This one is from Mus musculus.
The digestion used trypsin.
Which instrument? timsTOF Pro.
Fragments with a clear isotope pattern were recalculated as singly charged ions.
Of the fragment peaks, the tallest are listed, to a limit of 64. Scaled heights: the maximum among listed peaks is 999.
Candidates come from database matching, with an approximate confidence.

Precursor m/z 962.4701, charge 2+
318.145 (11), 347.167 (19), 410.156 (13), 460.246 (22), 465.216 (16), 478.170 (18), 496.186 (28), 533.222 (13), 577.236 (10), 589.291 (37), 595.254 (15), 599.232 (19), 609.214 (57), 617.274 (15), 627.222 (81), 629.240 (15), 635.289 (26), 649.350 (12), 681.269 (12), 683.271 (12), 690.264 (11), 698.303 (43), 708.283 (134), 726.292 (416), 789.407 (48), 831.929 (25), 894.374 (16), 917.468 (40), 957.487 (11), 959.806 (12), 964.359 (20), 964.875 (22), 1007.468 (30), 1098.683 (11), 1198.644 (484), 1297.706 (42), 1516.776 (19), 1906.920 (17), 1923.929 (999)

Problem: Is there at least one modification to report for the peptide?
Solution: Yes. To be listed: carbamidomethylation on C2 and lactylation on K11.

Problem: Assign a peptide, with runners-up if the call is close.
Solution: TC[+57.0215]FSMVPALQK[+72.0211]ELDGR
Assignment confidence: strong

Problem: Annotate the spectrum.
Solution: y(3) 347.167 | y(4) 460.246 | y(5) 589.291 | y(6) 789.407 | y(7) 917.468 | y(10) 1198.644 | y(11) 1297.706 | y(11)++ 649.350 | y(14)++ 831.929 | b(4) 496.186 | b(5) 627.222 | b(6) 726.292 | b(8) 894.374 | b(9) 1007.468 | b(4)-H2O 478.170 | b(5)-H2O 609.214 | b(6)-H2O 708.283 | a(5) 599.232 | parent 1923.929 | int. SMV 318.145 | int. FSMV 465.216